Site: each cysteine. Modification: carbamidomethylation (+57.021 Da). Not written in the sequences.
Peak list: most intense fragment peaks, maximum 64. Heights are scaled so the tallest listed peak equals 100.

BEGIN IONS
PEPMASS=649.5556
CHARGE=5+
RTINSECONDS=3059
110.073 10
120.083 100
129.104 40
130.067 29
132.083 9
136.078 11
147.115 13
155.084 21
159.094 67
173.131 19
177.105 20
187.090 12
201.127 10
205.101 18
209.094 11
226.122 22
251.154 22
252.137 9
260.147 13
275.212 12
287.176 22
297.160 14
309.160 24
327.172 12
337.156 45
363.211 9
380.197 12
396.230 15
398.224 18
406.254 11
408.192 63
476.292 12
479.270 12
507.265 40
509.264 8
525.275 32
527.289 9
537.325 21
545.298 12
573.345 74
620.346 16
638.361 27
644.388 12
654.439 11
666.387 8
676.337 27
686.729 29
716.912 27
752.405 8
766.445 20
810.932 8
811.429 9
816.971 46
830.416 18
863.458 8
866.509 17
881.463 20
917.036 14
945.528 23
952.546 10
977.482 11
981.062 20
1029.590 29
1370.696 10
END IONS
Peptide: EPAGAVIWGFGTPGATVTVTLRQGQETIMKK
Reliability: probable, 90%
Not ruled out: none found
Modifications: none | Elemental formula: C145H235N39O43S | Theoretical neutral mass: 3242.7122 Da | Mass error: +9.1 ppm | Precursor neutral mass: 3242.742 Da | Order not fixed by the main ion series: E1-V6, W8-G9, F10-T12, L21-I28
Assigned peaks: 120.08: imm F, 129.10: y1-18, 147.12: y1, 155.08: int(PG), 159.09: imm W, 173.13: int(TV-28), 177.11: int(GF-28), 201.13: int(TV), 205.10: int(GF), 209.09: b2-18, 226.12: int(PAG), 260.15: int(MK), 275.21: y2, 297.16: int(PAGA), 327.17: int(TPGA), 337.16: b4-18, 396.23: int(PAGAV), 406.25: y3, 408.19: b5-18, 507.27: b6-18, 525.28: b6, 527.29: int(PGATVT), 620.35: b7-18, 638.36: b7, 666.39: y11(2+), 686.73: y19(3+), 716.91: y12(2+), 766.45: y13(2+), 816.97: y14(2+), 863.46: b9-18, 866.51: y15(2+), 881.46: b9, 917.04: y16(2+), 952.55: y17(2+), 981.06: y18(2+), 1029.59: y19(2+)

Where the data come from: The specimen is from Homo sapiens. enzyme=trypsin. The experiment used HCD for fragmentation.